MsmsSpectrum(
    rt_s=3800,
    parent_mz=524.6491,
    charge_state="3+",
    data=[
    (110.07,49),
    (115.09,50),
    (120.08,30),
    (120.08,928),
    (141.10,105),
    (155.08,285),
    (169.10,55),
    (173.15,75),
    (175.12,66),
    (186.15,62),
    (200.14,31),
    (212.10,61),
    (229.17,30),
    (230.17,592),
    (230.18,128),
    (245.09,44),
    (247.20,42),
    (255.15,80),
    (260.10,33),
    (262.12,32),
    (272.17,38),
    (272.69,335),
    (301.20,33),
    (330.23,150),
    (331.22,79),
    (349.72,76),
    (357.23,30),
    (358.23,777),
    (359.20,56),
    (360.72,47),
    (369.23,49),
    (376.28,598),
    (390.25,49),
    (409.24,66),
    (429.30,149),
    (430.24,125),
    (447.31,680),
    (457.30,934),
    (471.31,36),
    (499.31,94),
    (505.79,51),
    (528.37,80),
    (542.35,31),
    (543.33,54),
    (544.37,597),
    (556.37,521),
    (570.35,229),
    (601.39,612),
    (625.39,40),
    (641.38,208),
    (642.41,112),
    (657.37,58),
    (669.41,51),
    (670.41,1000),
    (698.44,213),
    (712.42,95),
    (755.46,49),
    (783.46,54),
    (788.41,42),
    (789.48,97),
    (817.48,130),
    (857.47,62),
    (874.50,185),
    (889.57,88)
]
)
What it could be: {"[TMT6plex]-QVVNFGPGPAK[TMT6plex]": "99%"}
Mods: a TMT 6/10/11-plex tag on the N-terminus and a TMT 6/10/11-plex tag on K11
Elemental formula: C67[13C]8H120N16[15N]2O18
Calculated mass: 1570.9237 Da
Share of listed intensity explained: 80%
Cleavages seen: 10 of 10
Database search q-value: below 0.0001
Protein: Phosphoserine aminotransferase (PSAT1, Q9Y617)
Protein positions: 6-16
Residues whose order the peaks leave open: none
Assigned peaks: 120.08 is imm. F | 141.10 is internal PA-CO | 155.08 is internal GP | 169.10 is internal PA | 212.10 is internal GPG | 230.17 is tag ion | 262.12 is internal NF | 272.69 is y3^2 | 301.20 is y4^2 | 330.23 is a1 | 349.72 is y5^2 | 358.23 is b1 | 376.28 is y1 | 429.30 is a2 | 447.31 is y2 | 457.30 is b2 | 528.37 is a3 | 544.37 is y3 | 556.37 is b3 | 601.39 is y4 | 642.41 is a4 | 670.41 is b4 | 698.44 is y5 | 755.46 is y6 | 789.48 is a5 | 817.48 is b5 | 857.47 is b6-NH3 | 874.50 is b6

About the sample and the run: Sample origin: Homo sapiens. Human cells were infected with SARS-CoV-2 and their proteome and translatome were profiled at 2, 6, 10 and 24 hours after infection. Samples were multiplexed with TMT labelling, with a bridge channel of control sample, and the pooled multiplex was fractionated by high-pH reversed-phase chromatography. The sample: run type: fraction series; material: cells; fraction: 7. The proteins were cleaved with trypsin. Measured on Q Exactive HF (HCD).